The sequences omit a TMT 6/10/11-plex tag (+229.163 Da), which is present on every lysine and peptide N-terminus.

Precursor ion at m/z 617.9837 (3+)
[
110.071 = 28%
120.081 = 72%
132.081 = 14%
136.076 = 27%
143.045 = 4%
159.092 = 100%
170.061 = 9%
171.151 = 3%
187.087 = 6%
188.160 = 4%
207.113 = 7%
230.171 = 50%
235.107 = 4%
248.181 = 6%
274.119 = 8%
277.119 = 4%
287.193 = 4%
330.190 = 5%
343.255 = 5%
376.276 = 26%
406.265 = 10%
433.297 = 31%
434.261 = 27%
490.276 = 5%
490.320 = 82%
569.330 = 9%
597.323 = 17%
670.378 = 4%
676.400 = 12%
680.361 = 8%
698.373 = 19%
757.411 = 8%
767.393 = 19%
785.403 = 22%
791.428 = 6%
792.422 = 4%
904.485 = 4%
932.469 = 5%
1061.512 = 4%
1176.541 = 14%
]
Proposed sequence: GFYTSFEDWGGK [99%]
Mods: only the fixed ones
Chemical formula: C82[13C]8H124N16[15N]2O24
Precursor mass error: +2.6 ppm
Explained intensity: 86%
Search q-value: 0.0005
Precursor neutral mass: 1850.929 Da
Order not shown by the fragments: none
Peaks accounted for: 120.081 (imm F); 136.076 (imm Y); 159.092 (imm W); 207.113 (SF-CO internal); 230.171 (intact tag); 235.107 (SF internal); 277.119 (FE internal); 287.193 (b_1+); 330.190 (y_4-NH3++); 376.276 (y_1+); 406.265 (a_2+); 433.297 (y_2+); 434.261 (b_2+); 490.320 (y_3+); 569.330 (a_3+); 597.323 (b_3+); 670.378 (a_4+); 676.400 (y_4+); 680.361 (b_4-H2O+); 698.373 (b_4+); 757.411 (a_5+); 767.393 (b_5-H2O+); 785.403 (b_5+); 791.428 (y_5+); 932.469 (b_6+); 1061.512 (b_7+); 1176.541 (b_8+)

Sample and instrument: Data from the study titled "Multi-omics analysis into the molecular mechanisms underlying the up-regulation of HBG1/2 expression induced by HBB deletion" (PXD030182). The sample under study is from Homo sapiens. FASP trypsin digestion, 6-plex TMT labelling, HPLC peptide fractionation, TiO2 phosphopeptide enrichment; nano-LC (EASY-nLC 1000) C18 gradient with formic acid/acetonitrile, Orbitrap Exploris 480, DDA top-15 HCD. Conditions of this sample: strain: HUDEP2; material: cells; mixed conditions: wild type and HBB knockout. The protein sample was treated with trypsin for digestion. Dissociation method: HCD.